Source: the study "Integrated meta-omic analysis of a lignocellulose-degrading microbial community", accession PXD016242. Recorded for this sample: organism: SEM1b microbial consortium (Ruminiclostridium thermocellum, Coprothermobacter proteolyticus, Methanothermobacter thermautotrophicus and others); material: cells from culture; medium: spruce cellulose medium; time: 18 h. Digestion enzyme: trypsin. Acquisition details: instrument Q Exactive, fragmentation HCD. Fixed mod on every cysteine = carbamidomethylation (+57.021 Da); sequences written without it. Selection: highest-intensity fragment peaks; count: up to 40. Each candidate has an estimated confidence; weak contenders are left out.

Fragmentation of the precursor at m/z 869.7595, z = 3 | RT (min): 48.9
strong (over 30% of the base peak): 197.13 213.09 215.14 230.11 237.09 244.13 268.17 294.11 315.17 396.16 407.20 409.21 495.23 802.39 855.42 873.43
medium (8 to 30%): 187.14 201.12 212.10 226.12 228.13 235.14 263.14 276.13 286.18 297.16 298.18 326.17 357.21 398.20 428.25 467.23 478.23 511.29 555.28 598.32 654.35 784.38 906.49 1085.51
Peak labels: 237.09 y(2) | 294.11 y(3) | 407.20 y(4) | 478.23 y(5) | 215.14 b(2) | 286.18 b(3) | 357.21 b(4) | 428.25 b(5) | 802.39 b(9) | 873.43 b(10) | 1085.51 b(12) | 230.11 y(3)-CH4SO | 197.13 b(2)-H2O | 268.17 b(3)-H2O | 511.29 b(6)-H2O | 598.32 b(7)-H2O | 784.38 b(9)-H2O | 855.42 b(10)-H2O | 187.14 a(2) | 213.09 int(PD) | 226.12 int(TAA-H2O) | 228.13 int(QV) | 244.13 int(TAA) | 315.17 int(TAAA) | 326.17 int(PDI) | 555.28 int(PDITQ) | 654.35 int(PDITQV)
Interpretation: ITAAATSGEAPDITQVGSTWTAAIGAM(+15.99) - high, 90%
PTMs: oxidation on M27 | Calculated mass: 2606.2534 Da | Precursor mass error: +1.3 ppm | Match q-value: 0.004 | Neutral mass: 2606.257 Da | Stretches of unproven order: I1-T2, T6-E9, P11-D12, I13-A22, A26-M27